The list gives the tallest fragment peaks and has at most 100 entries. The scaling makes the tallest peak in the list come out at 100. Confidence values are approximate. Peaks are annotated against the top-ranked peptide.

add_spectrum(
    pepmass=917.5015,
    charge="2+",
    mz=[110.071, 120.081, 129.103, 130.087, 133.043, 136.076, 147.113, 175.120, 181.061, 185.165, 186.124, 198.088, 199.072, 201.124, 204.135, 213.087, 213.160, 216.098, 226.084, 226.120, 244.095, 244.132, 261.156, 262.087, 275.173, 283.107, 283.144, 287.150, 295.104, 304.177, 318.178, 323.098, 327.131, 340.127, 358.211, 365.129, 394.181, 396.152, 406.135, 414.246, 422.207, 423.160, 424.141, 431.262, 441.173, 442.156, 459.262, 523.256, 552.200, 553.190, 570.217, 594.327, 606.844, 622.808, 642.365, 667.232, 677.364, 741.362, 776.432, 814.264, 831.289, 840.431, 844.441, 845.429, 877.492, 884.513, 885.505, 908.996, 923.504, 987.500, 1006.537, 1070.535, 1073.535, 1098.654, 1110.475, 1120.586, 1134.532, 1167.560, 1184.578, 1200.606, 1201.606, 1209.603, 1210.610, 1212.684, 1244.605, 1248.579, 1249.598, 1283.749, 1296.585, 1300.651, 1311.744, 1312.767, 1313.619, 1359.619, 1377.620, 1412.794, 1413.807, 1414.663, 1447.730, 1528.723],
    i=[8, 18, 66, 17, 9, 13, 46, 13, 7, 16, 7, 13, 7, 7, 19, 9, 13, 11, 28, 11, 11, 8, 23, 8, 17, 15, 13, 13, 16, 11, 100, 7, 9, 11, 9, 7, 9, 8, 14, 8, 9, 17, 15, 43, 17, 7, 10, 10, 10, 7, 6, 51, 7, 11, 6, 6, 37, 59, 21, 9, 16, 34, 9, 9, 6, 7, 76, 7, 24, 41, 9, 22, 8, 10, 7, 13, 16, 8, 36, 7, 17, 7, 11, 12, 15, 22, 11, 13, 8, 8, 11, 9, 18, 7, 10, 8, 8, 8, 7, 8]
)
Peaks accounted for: 147.113 (y1) | 204.135 (y2) | 275.173 (y3) | 422.207 (y4) | 523.256 (y5) | 304.177 (b2) | 642.365 (b5) | 884.513 (b7) | 1212.684 (b10) | 606.844 (b10^2) | 1311.744 (b11) | 1412.794 (b12) | 844.441 (b15^2) | 129.103 (y1-H2O) | 130.087 (y1-NH3) | 186.124 (y2-H2O) | 358.211 (y4-CH4SO) | 287.150 (b2-NH3) | 1283.749 (a11) | 885.505 (parent-CH4SO^2) | 908.996 (parent-NH3^2) | 120.081 (immonium F) | 1413.807 (b12 13C)
First choice: FRPLQLETINVTM(ox)AGK (confidence 0.90)
Modifications: oxidation on M13 | Theoretical neutral mass: 1832.9819 Da | Precursor mass error: +3.6 ppm | Explained intensity: 26% | Backbone bonds with an ion: 9 of 15 | Source protein: ATP-dependent DNA helicase Q1 (RECQL, P46063) | Protein positions: 92-107 | Residues the ladder does not order: F1-R2, P3-Q5, L6-E7, T8-N10

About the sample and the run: Derived from Homo sapiens. Recorded for this sample: material: integrin adhesion complexes from keratinocytes; time: 72 h culture; extract: DTBP-crosslinked integrin adhesion complex isolation, in-gel trypsin digestion. Proteolysis: trypsin. The spectra were recorded on Q Exactive HF.